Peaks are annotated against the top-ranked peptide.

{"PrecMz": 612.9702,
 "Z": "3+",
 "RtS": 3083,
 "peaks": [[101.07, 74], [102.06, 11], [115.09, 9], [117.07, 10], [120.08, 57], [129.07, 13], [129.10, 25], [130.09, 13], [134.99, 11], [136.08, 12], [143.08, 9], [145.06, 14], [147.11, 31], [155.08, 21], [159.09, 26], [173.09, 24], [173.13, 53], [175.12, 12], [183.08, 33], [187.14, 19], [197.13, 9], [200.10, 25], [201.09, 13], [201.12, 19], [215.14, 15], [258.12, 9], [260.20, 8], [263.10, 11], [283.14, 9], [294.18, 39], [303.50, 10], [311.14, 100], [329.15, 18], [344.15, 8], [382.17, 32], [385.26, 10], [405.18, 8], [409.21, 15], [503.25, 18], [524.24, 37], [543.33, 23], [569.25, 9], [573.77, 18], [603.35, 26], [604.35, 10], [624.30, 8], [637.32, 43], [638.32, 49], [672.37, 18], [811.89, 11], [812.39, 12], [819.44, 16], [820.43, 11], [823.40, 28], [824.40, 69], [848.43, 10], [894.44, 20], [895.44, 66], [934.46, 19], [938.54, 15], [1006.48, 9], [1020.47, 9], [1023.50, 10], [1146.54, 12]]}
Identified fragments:
175.12 → y1 +R
1146.54 → y10
573.77 → y10^2+
624.30 → y11^2+ +T
811.89 → y14^2+ +FLD
215.14 → b2 +IT
637.32 → y5-18
197.13 → b2-18
187.14 → a2
102.06 → imm. E
120.08 → imm. F
812.39 → y14^2+ isotope
Possible peptides: {"ITFLDTPGHEAFTTMR": "highly likely, 90%"}
Formula: C82H125N21O25S
Precursor mass error: +0.6 ppm
Cleavages seen: 4 of 15
Probable co-eluting peptide: AAFDFEGTPLR, 2+, precursor 612.31. Ions: b2 143.08, y3 385.26, b4 405.18, y5 543.33, y6 672.37, y7 819.44, y8 934.46

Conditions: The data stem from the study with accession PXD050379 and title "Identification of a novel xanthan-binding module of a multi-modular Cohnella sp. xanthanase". Sample species: Cohnella sp. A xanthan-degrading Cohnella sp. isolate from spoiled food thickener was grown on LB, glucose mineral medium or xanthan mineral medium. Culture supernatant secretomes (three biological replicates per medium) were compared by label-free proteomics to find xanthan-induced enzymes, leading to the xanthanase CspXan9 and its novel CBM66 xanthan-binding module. Experimental condition: strain: 56 VKM B-36720; genome: JAZDQE000000000; material: culture supernatant (secretome); extract: in-gel tryptic digest. The digestion used trypsin. The mass spectrometer used was Q Exactive HF, with HCD as the fragmentation method.